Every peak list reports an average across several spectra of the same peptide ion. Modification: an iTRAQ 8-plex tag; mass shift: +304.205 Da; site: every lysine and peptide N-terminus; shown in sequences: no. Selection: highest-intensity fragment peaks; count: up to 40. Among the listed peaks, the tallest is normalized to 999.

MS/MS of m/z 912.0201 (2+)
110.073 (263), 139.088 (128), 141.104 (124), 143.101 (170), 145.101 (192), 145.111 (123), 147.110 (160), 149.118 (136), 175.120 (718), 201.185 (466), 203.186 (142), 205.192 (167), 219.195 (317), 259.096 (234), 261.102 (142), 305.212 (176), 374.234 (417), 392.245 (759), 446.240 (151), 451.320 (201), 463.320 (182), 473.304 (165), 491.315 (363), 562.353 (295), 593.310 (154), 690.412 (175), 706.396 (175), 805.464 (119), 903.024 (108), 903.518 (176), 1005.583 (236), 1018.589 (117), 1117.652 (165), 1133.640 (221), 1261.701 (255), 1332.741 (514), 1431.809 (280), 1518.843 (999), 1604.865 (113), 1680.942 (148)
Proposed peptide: SVAQQSLVLFAAER [99%]
Modifications: only the fixed ones
Chemical formula: C74[13C]7H135N22[15N]O24
Intensity explained: 54%
Order not shown by the fragments: S6-L7, A11-E13
Fragment matches:
392.25: b(1)
175.12: y(1)
1332.74: y(12)
491.32: b(2)
562.35: b(3)
1431.81: y(13)
1261.70: y(11)
1005.58: y(9)
1133.64: y(10)
463.32: a(2)
903.52: prec-NH3²⁺
305.21: tag ion
690.41: b(4)
706.40: y(6)
473.30: b(2)-H2O
1117.65: b(8)
593.31: y(5)
446.24: y(4)
805.46: y(7)
1018.59: b(7)
903.02: prec-H2O²⁺

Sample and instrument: The analysed material came from Escherichia coli. Fragmentation was done with HCD.